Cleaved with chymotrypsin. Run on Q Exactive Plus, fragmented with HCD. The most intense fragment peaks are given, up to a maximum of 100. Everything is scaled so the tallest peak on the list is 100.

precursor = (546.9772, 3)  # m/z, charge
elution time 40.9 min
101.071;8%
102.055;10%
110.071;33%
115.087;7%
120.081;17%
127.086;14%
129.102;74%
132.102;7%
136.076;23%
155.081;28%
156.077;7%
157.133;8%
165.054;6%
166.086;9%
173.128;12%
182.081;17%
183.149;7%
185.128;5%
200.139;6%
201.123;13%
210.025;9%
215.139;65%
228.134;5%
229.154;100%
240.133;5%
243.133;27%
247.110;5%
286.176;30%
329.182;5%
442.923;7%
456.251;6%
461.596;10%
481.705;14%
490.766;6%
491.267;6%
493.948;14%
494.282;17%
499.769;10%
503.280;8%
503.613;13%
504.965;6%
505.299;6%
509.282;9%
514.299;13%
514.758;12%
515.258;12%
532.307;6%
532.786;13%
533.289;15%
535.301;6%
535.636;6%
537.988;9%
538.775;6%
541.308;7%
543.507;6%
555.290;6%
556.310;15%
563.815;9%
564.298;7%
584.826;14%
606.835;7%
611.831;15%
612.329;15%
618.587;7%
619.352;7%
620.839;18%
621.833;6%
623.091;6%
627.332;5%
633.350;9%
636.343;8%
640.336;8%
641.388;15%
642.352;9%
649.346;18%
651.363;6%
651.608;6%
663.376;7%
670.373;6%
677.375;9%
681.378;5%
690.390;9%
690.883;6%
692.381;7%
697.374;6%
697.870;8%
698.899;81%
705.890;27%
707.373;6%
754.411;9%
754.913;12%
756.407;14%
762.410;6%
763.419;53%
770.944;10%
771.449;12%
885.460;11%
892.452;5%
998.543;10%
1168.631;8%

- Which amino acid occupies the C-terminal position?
  That is leucine or isoleucine (L/I).

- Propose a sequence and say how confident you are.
  LEGKRAVEDKNIGPL
Probability correct: 0.99

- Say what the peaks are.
  229.154 -> y2, 698.899 -> y13 2+, 215.139 -> a2, 763.419 -> y14 2+, 286.176 -> y3, 155.081 -> int GP, 243.133 -> b2, 705.890 -> b13 2+, 620.839 -> b11 2+, 612.329 -> b11-NH3 2+, 611.831 -> b11-H2O 2+, 641.388 -> y6, 127.086 -> int GP-CO, 754.913 -> y14-NH3 2+, 885.460 -> y8, 499.769 -> b9 2+, 102.055 -> Imm-E, 690.390 -> y13-NH3 2+, 509.282 -> y14 3+, 563.815 -> b10 2+, 754.411 -> b14 2+, 677.375 -> b12 2+, 697.870 -> b13-NH3 2+ iso1, 541.308 -> p-NH3 3+, 132.102 -> y1, 200.139 -> int NI-CO, 491.267 -> b9-H2O 2+ iso1, 490.766 -> b9-H2O 2+, 697.374 -> b13-NH3 2+, 228.134 -> int NI